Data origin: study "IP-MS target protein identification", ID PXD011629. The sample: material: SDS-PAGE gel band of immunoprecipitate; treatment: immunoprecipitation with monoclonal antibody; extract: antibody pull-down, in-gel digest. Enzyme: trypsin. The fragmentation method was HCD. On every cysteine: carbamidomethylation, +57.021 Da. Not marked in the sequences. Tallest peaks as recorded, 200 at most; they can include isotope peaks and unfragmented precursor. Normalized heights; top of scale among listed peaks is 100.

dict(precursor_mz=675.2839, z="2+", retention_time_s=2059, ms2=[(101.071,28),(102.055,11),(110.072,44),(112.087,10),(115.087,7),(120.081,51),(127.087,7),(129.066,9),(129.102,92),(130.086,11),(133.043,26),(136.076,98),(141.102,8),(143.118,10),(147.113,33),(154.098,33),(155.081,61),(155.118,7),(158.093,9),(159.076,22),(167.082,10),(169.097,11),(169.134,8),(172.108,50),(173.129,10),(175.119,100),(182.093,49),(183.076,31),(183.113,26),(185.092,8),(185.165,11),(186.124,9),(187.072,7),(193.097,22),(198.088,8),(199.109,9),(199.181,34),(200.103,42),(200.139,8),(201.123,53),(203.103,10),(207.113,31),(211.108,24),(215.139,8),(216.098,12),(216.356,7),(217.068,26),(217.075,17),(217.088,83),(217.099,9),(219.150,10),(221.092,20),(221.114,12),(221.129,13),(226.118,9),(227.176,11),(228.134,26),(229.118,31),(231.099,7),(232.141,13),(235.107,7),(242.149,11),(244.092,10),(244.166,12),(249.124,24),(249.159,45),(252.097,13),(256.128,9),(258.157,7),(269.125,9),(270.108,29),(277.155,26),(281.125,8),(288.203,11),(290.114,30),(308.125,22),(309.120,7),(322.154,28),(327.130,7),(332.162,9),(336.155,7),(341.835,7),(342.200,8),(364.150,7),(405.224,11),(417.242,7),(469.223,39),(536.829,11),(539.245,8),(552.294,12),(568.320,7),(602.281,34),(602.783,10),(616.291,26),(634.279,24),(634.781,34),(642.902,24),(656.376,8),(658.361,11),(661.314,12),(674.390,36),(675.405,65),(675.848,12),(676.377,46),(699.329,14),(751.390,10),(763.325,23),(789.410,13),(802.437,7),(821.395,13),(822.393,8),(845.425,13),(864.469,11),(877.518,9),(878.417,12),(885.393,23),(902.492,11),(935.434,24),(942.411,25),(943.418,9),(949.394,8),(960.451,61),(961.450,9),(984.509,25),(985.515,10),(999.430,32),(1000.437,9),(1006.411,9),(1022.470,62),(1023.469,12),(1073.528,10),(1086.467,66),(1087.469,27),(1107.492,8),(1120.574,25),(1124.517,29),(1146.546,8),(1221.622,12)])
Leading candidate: QASGGGEM(ox)FFM(ox)R 0.99
Monoisotopic mass: 1348.5540 Da
Precursor mass error: -0.6 ppm
Cleavages seen: 8 of 11
Observed mass: 1348.553 Da
Ion assignments:
101.071  a1
102.055  immonium E
112.087  immonium R-NH3
120.081  immonium F
158.093  y1-NH3
172.108  a2
175.119  y1
182.093  b2-H2O
183.076  b2-NH3
198.088  ASG-H2O internal
200.103  b2
216.098  ASG internal
244.092  GGE internal
258.157  y2-CH4SO
269.125  b3-H2O
270.108  b3-NH3
322.154  y2
327.130  b4-NH3
405.224  y3-CH4SO
469.223  y3
552.294  y4-CH4SO
616.291  y4
699.329  y5-CH4SO
763.325  y5
885.393  y7-CH4SO
942.411  y8-CH4SO
943.418  y8-CH4SO iso1
949.394  y7
999.430  y9-CH4SO
1000.437  y9-CH4SO iso1
1006.411  y8
1086.467  y10-CH4SO
1087.469  y10-CH4SO iso1